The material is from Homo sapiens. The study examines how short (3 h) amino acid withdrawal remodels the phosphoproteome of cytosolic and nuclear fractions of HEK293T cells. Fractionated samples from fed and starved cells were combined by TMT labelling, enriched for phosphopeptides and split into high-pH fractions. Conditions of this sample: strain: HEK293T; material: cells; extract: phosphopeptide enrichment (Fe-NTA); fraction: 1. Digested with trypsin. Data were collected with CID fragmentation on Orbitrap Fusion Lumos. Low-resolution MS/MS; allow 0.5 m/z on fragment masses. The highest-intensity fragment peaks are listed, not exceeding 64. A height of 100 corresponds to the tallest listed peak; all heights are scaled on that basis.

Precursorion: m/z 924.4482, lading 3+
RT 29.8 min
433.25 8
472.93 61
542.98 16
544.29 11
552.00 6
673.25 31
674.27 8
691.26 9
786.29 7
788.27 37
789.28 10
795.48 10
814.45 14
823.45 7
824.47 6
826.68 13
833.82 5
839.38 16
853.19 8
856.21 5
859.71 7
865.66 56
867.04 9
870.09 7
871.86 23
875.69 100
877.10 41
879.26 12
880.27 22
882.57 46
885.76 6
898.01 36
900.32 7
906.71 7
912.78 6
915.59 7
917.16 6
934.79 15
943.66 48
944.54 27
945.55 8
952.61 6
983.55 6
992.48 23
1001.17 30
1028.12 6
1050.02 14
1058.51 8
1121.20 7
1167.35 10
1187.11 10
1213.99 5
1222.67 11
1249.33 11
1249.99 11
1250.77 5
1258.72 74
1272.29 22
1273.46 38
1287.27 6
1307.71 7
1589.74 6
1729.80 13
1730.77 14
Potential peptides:
- (tmt)-AGAEDDEEK(tmt)GEGT(ph)PREEGK(tmt), probability 0.99
PTMs: a TMT 6/10/11-plex tag on the N-terminus, a TMT 6/10/11-plex tag on K9, phosphorylation on T13 and a TMT 6/10/11-plex tag on K19 | Calculated mass: 2770.3267 Da | Neutral mass: 2770.323 Da | Order not shown by the fragments: A1-D5, E8-E11, G12-T13, P14-R15, G18-K19
Peak annotations: y2 433.25, y6^2 472.93, y8-H3PO4^2 542.98, y3-H2O 544.29, b5 673.25, y4 691.26, b11-H2O^2 786.29, b6 788.27, b6 iso1 789.28, b11^2 795.48, y11-H3PO4^2 814.45, b13-H3PO4^2 865.66, y12-H3PO4^2 879.26, b7 917.16, y13-H3PO4^2 943.66, y13-H2O^2 983.55, y13^2 992.48, y14-H3PO4^2 1001.17, y14^2 1050.02, y15-H3PO4^2 1058.51, b17-H3PO4^2 1121.20, y18-H3PO4^2 1187.11, b11 1589.74, b13-H3PO4 1729.80, b13-H3PO4 iso1 1730.77